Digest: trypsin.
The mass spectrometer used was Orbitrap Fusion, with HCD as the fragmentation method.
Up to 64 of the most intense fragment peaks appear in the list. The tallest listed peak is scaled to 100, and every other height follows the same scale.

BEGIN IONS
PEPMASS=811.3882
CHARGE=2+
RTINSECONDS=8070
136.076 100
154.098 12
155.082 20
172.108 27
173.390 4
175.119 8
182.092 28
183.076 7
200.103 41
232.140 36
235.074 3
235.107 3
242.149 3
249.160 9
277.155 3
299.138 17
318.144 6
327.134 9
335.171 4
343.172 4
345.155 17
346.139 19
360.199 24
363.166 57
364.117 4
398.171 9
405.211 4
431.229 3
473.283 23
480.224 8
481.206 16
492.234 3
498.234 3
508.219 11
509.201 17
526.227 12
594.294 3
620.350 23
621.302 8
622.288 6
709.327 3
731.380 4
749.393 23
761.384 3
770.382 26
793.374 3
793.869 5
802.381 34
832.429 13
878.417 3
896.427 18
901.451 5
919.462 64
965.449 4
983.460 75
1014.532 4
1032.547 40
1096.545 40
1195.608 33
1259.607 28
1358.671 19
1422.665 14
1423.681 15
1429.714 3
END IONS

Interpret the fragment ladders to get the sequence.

Taking the precursor at m/z 811.3882 with its charge of 2+, we get a neutral mass of 1620.762 Da.

y series, C-terminal residue first, counted from water plus a proton (19.018):
y1 175.119: +156.101 = R
y2 232.140: +57.021 = G
y3 360.199: +128.059 = Q
y4 473.283: +113.084 = L/I
y5 620.350: +147.067 = F
y6 749.393: +129.043 = E
y7 896.427: +147.034 = M(+15.99)
y8 983.460: +87.033 = S
y9 1096.545: +113.085 = L/I
y10 1259.607: +163.062 = Y
y11 1422.665: +163.058 = Y
Between the last y ion and the whole peptide (MH+): 199.10 = a gap that fits A + Q (order open)

b ladder, starting at 1.007 for a proton, read from the N-terminus:
b2 200.103: +199.096 = a gap that fits A + Q (order open)
b3 363.166: +163.063 = Y
b4 526.227: +163.061 = Y

These steps get as far as [199.096]YYLSM(ox)EFLQGR, leaving the gaps open. L = Leu or Ile.

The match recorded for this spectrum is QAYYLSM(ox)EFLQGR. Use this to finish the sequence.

199.096 = QA (calculated 199.096)
Calculated mass 1620.761 Da; observed 1620.762 Da.

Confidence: 0.99
Peaks accounted for:
Y immonium: 136.076
a2+: 172.108
y1+: 175.119
b2-H2O+: 182.092
b2-NH3+: 183.076
b2+: 200.103
y2+: 232.140
internal-SM(ox): 235.074
internal-AY: 235.107
internal-LQ: 242.149
internal-YL-CO: 249.160
internal-YL: 277.155
internal-YY-CO: 299.138
internal-YY: 327.134
a3+: 335.171
y3-NH3+: 343.172
b3-H2O+: 345.155
b3-NH3+: 346.139
y3+: 360.199
b3+: 363.166
internal-SM(ox)E: 364.117
internal-AYY: 398.171
y4+: 473.283
y8++: 492.234
a4+: 498.234
b4-H2O+: 508.219
b4-NH3+: 509.201
b4+: 526.227
y5+: 620.350
b5-H2O+: 621.302
b5-NH3+: 622.288
y6-H2O+: 731.380
y6+: 749.393
p-H2O++: 802.381
y7-CH4SO+: 832.429
y7-H2O+: 878.417
y7+: 896.427
y8-CH4SO+: 919.462
y8-H2O+: 965.449
y8+: 983.460
y9-CH4SO+: 1032.547
y9+: 1096.545
y10-CH4SO+: 1195.608
y10+: 1259.607
y11-CH4SO+: 1358.671
y11+: 1422.665
y12-CH4SO+: 1429.714